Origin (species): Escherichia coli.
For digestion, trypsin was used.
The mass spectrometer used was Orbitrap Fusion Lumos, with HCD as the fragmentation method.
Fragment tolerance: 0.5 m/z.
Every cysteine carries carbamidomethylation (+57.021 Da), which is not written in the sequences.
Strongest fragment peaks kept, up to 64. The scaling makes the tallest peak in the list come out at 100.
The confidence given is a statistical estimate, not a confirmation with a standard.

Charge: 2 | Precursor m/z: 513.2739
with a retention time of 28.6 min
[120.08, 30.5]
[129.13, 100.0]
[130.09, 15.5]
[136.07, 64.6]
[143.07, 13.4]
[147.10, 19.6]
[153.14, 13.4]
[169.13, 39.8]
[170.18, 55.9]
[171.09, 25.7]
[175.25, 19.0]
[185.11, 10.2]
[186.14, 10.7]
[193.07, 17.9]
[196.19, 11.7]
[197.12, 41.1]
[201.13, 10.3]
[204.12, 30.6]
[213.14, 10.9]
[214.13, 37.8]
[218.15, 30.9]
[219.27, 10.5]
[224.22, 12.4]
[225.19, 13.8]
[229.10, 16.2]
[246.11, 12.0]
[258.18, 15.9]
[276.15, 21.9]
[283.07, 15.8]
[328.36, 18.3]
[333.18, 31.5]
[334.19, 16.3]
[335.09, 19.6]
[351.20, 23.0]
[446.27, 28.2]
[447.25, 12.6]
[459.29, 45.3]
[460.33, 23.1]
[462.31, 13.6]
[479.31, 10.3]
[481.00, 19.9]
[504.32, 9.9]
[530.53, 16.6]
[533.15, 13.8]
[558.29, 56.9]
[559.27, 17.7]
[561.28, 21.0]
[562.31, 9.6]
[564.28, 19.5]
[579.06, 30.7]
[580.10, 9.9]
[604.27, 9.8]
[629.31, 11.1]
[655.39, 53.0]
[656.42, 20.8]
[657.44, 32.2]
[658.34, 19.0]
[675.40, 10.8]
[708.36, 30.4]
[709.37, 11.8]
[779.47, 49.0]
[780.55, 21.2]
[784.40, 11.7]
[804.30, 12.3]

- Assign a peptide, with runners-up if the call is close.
  QLGYNVFKG 98%

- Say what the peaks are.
  * 136.07 = imm. Y
* 558.29 = b5-H2O
* 214.13 = a2
* 333.18 = y3-H2O
* 204.12 = y2
* 120.08 = imm. F
* 351.20 = y3
* 564.28 = y5
* 225.19 = b2-NH3
* 462.31 = b4
* 224.22 = b2-H2O
* 784.40 = y7
* 675.40 = b6
* 186.14 = y2-H2O
* 504.32 = prec-H2O²⁺

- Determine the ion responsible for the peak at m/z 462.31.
  m/z 462.31 is due to b4, that is, the first 4 residues (QLGY), charge 1+.

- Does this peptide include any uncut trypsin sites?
  The peptide has 1, after K8.

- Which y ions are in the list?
  y2, y3, y5 and y7.

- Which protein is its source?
  Glutaminase 1 (glsA1, Q8XD23), residues 302 to 310.